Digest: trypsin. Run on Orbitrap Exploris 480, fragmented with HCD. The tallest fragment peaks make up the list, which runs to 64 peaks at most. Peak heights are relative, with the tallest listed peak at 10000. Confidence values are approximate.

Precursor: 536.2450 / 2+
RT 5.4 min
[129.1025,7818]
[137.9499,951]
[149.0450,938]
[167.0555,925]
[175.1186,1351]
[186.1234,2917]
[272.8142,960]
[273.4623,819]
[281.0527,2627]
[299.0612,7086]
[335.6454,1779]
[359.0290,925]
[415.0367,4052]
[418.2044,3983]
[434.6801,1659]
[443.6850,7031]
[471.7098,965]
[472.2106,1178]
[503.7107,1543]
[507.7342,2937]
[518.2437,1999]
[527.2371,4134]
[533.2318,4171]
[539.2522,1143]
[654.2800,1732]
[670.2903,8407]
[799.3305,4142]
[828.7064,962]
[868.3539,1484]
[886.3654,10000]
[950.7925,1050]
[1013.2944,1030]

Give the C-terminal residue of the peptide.
That is arginine (R).

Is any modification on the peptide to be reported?
No modifications to list.

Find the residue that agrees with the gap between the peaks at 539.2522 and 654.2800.
Difference 115.0278, in line with aspartate (D) (residue mass 115.0269).

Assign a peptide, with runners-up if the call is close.
GKSEHDGGER (very strong)

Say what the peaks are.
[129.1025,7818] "n/a"
[137.9499,951] "n/a"
[149.0450,938] "n/a"
[167.0555,925] "n/a"
[175.1186,1351] "y1"
[186.1234,2917] "b2"
[272.8142,960] "n/a"
[273.4623,819] "n/a"
[281.0527,2627] "n/a"
[299.0612,7086] "n/a"
[335.6454,1779] "y6^2"
[359.0290,925] "n/a"
[415.0367,4052] "n/a"
[418.2044,3983] "y4"
[434.6801,1659] "y8-H2O^2"
[443.6850,7031] "y8^2"
[471.7098,965] "n/a"
[472.2106,1178] "n/a"
[503.7107,1543] "n/a"
[507.7342,2937] "y9^2"
[518.2437,1999] "n/a"
[527.2371,4134] "precursor-H2O^2"
[533.2318,4171] "y5"
[539.2522,1143] "b5"
[654.2800,1732] "b6"
[670.2903,8407] "y6"
[799.3305,4142] "y7"
[828.7064,962] "n/a"
[868.3539,1484] "y8-H2O"
[886.3654,10000] "y8"
[950.7925,1050] "n/a"
[1013.2944,1030] "n/a"

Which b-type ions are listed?
b2, b5 and b6.

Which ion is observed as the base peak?
m/z 886.3654 is assigned as y8, that is, the last 8 residues (SEHDGGER), charge 1+.

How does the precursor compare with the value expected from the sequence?
Calc. m/z 536.2443, error +1.3 ppm.

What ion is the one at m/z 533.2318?
For m/z 533.2318, the assignment is y5: the last 5 residues (DGGER), charge 1+.